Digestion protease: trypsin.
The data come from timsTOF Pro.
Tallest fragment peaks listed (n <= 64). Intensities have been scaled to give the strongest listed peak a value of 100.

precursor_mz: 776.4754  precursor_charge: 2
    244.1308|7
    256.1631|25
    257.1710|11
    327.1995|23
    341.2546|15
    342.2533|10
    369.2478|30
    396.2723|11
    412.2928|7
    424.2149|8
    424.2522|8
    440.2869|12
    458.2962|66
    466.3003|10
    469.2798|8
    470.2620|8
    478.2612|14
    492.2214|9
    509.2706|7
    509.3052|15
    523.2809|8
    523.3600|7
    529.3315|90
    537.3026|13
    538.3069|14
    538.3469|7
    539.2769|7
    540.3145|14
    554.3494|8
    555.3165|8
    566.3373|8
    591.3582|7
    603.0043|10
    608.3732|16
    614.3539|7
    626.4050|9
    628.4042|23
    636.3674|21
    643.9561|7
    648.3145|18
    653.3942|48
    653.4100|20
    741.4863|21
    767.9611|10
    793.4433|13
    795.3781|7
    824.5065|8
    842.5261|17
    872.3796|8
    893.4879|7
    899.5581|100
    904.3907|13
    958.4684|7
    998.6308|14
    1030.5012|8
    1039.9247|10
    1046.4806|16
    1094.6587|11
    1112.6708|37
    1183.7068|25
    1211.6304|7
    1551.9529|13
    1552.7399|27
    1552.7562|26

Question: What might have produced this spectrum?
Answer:
- LAALANVGTLVAPLTK, 0.99

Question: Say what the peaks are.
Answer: b3 256.1631, a4 341.2546, b4 369.2478, a5 412.2928, b5 440.2869, y4 458.2962, y5 529.3315, b6-17 537.3026, y6 628.4042, b7-17 636.3674, b7 653.3942, y7 741.4863, prec-17^2+ 767.9611, b9-18 793.4433, y8 842.5261, y9 899.5581, y10 998.6308, b12 1094.6587, y11 1112.6708, y12 1183.7068, prec 1551.9529